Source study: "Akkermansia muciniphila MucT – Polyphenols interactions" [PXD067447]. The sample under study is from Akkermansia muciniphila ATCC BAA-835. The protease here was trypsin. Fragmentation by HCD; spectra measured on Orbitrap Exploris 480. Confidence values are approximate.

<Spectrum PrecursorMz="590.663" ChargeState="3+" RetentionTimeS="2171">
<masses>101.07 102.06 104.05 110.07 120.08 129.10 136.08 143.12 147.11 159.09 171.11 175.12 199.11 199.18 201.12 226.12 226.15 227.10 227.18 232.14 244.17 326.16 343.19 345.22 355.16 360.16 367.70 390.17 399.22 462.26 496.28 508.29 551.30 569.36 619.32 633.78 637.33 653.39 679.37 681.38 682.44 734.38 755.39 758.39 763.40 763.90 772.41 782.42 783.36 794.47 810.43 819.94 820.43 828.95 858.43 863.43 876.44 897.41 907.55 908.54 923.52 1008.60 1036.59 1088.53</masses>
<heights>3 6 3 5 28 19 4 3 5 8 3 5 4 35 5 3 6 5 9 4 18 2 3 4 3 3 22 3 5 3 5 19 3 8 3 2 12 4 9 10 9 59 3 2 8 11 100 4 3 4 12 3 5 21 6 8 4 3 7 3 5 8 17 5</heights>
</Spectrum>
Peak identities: 175.12: y1 +R, 232.14: y2 +G, 345.22: y3 +L, 508.29: y4 +Y, 637.33: y5 +E, 734.38: y6 +P, 367.70: y6^2+, 863.43: y7 +E, 1088.53: y9 +PQ, 679.37: y11^2+ +RL, 772.41: y12^2+ +W, 828.95: y13^2+ +L, 227.18: b2 +LL, 569.36: b4 +WR, 682.44: b5 +L, 907.55: b7 +PQ, 1036.59: b8 +E, 619.32: y5-H2O, 763.40: y12-H2O^2+, 763.90: y12-NH3^2+, 819.94: y13-H2O^2+, 820.43: y13-NH3^2+, 199.18: a2, 1008.60: a8, 143.12: int(LG-CO), 171.11: int(LG), 199.11: int(EP-CO), 226.12: int(PQ), 227.10: int(EP), 343.19: int(WR), 355.16: int(PQE), 390.17: int(PEY), 101.07: imm Q, 102.06: imm E, 136.08: imm Y, 159.09: imm W
Possible peptides: {"LLWRLPQEPEYLGR": "99%"}
Mods: none
Theoretical neutral mass: 1768.9624 Da
Intensity explained: 72%
Protein's organism: Akkermansia muciniphila
Precursor neutral mass: 1768.967 Da